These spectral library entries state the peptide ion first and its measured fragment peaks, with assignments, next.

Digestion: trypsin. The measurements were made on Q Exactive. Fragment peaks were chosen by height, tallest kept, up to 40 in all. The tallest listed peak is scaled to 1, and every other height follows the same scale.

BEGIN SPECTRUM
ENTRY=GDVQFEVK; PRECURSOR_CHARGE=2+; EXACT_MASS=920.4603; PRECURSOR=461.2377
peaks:
215.139 / 1.000,
216.098 / 0.737,
359.028 / 0.673,
522.293 / 0.633 (y4),
246.180 / 0.522 (y2),
219.134 / 0.521,
147.113 / 0.487 (y1),
127.050 / 0.451,
229.117 / 0.420,
243.134 / 0.416,
633.327 / 0.393 (y5-17),
217.082 / 0.382,
228.134 / 0.381,
132.102 / 0.369,
201.123 / 0.367,
187.144 / 0.355,
129.102 / 0.353 (y1-18),
330.166 / 0.348,
130.086 / 0.322 (y1-17),
277.118 / 0.290,
312.155 / 0.281,
650.346 / 0.263 (y5),
233.149 / 0.261,
187.108 / 0.256,
405.178 / 0.237 (internal QFE),
749.419 / 0.231 (y6),
145.061 / 0.224 (a2),
173.129 / 0.213,
357.211 / 0.198 (y3-18),
247.126 / 0.174,
171.077 / 0.129,
173.056 / 0.126 (b2),
189.087 / 0.123,
448.182 / 0.108,
226.117 / 0.103,
276.134 / 0.101,
199.071 / 0.097,
197.128 / 0.094,
375.223 / 0.083 (y3),
443.265 / 0.082
END SPECTRUM
Chance of being right: 99%

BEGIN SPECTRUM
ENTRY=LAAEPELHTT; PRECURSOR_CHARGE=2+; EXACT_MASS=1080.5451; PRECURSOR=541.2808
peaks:
308.125 / 1.000,
223.108 / 0.663,
185.129 / 0.538 (b2),
251.103 / 0.476,
157.133 / 0.431 (a2),
143.118 / 0.332,
697.350 / 0.252 (y6),
136.076 / 0.158,
477.245 / 0.126 (internal PELH),
272.160 / 0.121,
358.171 / 0.118 (y3),
201.087 / 0.116,
256.166 / 0.112 (b3),
227.102 / 0.106,
340.161 / 0.101 (y3-18),
523.275 / 0.097,
230.114 / 0.092,
522.310 / 0.090,
171.114 / 0.089,
449.254 / 0.085,
505.268 / 0.085,
129.102 / 0.083,
679.341 / 0.081 (y6-18),
251.150 / 0.078,
349.179 / 0.077 (y6(2+)),
471.262 / 0.075 (y4)
END SPECTRUM
Chance of being right: 99%

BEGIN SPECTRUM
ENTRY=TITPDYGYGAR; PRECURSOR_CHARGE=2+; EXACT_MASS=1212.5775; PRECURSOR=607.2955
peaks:
187.144 / 1.000 (a2),
686.326 / 0.474 (y6),
531.318 / 0.449,
588.412 / 0.444,
215.139 / 0.412 (b2),
898.411 / 0.378 (y8),
563.281 / 0.351,
560.347 / 0.336,
590.357 / 0.242,
225.043 / 0.137,
801.358 / 0.112 (y7),
239.095 / 0.109,
449.705 / 0.089 (y8(2+)),
523.260 / 0.088 (y5),
213.087 / 0.086 (internal PD),
167.056 / 0.074,
221.083 / 0.072,
500.228 / 0.069 (y9(2+))
END SPECTRUM
Chance of being right: 99%

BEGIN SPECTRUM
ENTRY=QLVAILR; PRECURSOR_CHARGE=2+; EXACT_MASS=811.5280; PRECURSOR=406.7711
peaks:
472.323 / 1.000 (y4),
571.391 / 0.949 (y5),
196.144 / 0.503,
197.128 / 0.410,
175.118 / 0.385 (y1),
214.155 / 0.320 (a2),
224.138 / 0.320 (b2-18),
401.284 / 0.292 (y3),
397.766 / 0.263 (precursor-18(2+)),
133.085 / 0.209,
288.202 / 0.197 (y2),
271.176 / 0.146 (y2-17),
234.971 / 0.144,
324.190 / 0.141 (b3-17),
299.059 / 0.076,
174.992 / 0.068,
223.063 / 0.068,
394.245 / 0.061 (b4-18),
177.111 / 0.054,
284.197 / 0.052 (internal LVA),
684.468 / 0.051 (y6),
236.968 / 0.048,
234.927 / 0.048,
246.168 / 0.046,
254.933 / 0.040,
102.068 / 0.040,
143.117 / 0.039,
200.604 / 0.039,
148.494 / 0.039,
296.195 / 0.039,
225.122 / 0.038 (b2-17),
157.133 / 0.037,
196.128 / 0.037
END SPECTRUM
Chance of being right: 99%

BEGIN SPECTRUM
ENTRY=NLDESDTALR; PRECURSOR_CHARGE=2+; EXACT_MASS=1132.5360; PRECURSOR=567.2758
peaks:
200.139 / 1.000 (a2),
906.418 / 0.803 (y8),
662.345 / 0.408 (y6),
129.102 / 0.392,
460.288 / 0.380 (y4),
183.113 / 0.356,
791.391 / 0.302 (y7),
175.119 / 0.280 (y1),
136.076 / 0.228,
228.134 / 0.192 (b2),
1029.487 / 0.175,
155.118 / 0.111,
201.124 / 0.079,
141.102 / 0.071,
773.378 / 0.064 (y7-18),
211.108 / 0.059 (b2-17),
120.081 / 0.059,
343.160 / 0.057 (b3),
147.113 / 0.051
END SPECTRUM
Chance of being right: 99%

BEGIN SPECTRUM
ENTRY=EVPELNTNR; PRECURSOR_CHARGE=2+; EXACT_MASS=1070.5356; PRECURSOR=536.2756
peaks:
299.062 / 1.000,
617.332 / 0.327 (y5),
201.123 / 0.301 (a2),
843.434 / 0.294 (y7),
167.056 / 0.275,
746.380 / 0.265 (y6),
422.220 / 0.248 (y7(2+)),
129.102 / 0.230,
415.037 / 0.201,
227.102 / 0.189,
239.154 / 0.184,
257.164 / 0.183,
199.108 / 0.167,
359.027 / 0.164,
136.076 / 0.164,
175.119 / 0.159 (y1),
344.977 / 0.090,
223.064 / 0.086,
183.113 / 0.079,
504.251 / 0.074 (y4),
747.374 / 0.073,
149.045 / 0.073,
239.095 / 0.069,
443.266 / 0.050,
518.339 / 0.049,
281.054 / 0.049,
226.116 / 0.045,
120.081 / 0.043
END SPECTRUM
Chance of being right: 99%